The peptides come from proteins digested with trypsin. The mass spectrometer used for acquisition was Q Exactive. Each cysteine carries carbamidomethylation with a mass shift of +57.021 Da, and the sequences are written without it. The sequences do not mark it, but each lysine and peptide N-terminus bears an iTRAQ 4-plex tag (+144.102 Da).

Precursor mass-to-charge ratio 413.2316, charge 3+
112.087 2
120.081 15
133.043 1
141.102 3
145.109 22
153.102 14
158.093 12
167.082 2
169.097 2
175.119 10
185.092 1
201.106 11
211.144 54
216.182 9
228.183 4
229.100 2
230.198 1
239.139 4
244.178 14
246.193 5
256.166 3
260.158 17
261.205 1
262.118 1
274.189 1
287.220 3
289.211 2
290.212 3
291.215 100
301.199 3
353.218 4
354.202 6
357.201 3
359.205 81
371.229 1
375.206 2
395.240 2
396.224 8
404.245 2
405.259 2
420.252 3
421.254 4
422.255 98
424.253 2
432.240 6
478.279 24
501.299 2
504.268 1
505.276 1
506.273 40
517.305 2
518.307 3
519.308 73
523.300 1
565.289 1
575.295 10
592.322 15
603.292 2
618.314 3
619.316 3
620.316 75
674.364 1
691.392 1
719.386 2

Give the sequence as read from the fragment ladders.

The neutral mass is 1236.673 Da for the 3+ precursor at m/z 413.2316.

For the y series, read from the C-terminus and start from water plus a proton (19.018):
y1 291.215: +272.197 = K(+144.10)
y2 422.255: +131.040 = M
y3 519.308: +97.053 = P
From the final y ion to the whole peptide (MH+): 718.37 = unidentified residues

The b series goes from the N-terminus, and its starting value is a proton (1.007):
b1 244.178: +243.171 = V with the terminal +144.10
b2 359.205: +115.027 = D
b3 506.273: +147.068 = F
b4 620.316: +114.043 = N
b5 719.386: +99.070 = V
What remains between the final b ion and the whole peptide (MH+, less water)? 500.28 = unidentified residues

VDFNVPMK is the matched peptide, and its calculated mass is 1236.678 Da.

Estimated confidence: 99%
What each peak is:
120.081	immonium F
145.109	tag ion
201.106	int(PM-CO)
216.182	a1
229.100	int(PM)
244.178	b1
260.158	y3 2+
262.118	int(FN)
274.189	y1-NH3
291.215	y1
359.205	b2
404.245	y2-H2O
422.255	y2
478.279	a3
501.299	y3-H2O
506.273	b3
519.308	y3
592.322	a4
603.292	b4-NH3
620.316	b4
691.392	a5
719.386	b5